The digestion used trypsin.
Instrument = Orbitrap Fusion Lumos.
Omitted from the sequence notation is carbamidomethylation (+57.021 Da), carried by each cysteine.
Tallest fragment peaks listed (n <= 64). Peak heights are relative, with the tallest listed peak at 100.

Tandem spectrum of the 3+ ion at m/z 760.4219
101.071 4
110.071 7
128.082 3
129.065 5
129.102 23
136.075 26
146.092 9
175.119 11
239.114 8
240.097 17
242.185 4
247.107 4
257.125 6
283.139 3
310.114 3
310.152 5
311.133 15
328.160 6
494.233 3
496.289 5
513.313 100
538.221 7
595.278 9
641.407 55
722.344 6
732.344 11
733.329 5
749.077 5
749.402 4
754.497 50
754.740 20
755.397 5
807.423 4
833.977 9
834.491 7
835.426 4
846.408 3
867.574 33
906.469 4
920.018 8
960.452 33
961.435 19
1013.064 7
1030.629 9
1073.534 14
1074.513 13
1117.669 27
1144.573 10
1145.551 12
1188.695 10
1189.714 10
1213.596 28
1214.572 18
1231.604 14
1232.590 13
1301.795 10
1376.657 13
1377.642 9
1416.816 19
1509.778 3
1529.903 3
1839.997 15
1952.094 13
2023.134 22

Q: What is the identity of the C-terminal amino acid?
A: It is arginine (R).

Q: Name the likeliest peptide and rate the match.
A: QQALGDHLDLASYLLKPIQR, probability 99%

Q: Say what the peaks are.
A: a1 101.071 | Imm-H 110.071 | Imm-Y 136.075 | y1 175.119 | b2-18 239.114 | b2-17 240.097 | internal LK 242.185 | b2 257.125 | internal GDH 310.114 | b3-18 310.152 | b3-17 311.133 | b3 328.160 | y4-17 496.289 | y4 513.313 | b6-18 595.278 | y5 641.407 | b7-18 732.344 | b7-17 733.329 | y6 754.497 | parent-17^3+ 754.740 | y14^2+ 833.977 | b8-17 846.408 | y7 867.574 | y16^2+ 920.018 | b9-18 960.452 | b9-17 961.435 | y8 1030.629 | b10-18 1073.534 | b10-17 1074.513 | y9 1117.669 | b11-18 1144.573 | b11-17 1145.551 | y10 1188.695 | b12-18 1231.604 | b12-17 1232.590 | y11 1301.795 | y12 1416.816 | y13 1529.903 | y17 1952.094 | y18 2023.134

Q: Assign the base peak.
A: Peak at m/z 513.313, assigned y4: the last 4 residues (PIQR), charge 1+.

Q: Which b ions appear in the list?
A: b2 and b3.

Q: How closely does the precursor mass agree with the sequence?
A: The deviation from the calculated m/z of 760.4217 is +0.2 ppm.